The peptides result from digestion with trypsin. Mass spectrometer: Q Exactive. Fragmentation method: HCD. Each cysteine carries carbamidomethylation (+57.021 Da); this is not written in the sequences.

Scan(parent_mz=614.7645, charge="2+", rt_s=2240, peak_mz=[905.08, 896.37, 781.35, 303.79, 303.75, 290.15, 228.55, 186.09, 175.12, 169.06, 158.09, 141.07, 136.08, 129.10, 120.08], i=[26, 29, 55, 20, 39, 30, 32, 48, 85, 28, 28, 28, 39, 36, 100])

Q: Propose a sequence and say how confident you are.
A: ANFDTNFEDR
Confidence in the match: 0.99

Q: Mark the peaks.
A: 120.08 (imm(F)), 158.09 (a(2)), 169.06 (b(2)-NH3), 175.12 (y(1)), 186.09 (b(2)), 290.15 (y(2)), 781.35 (y(6)), 896.37 (y(7))

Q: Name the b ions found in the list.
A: b2.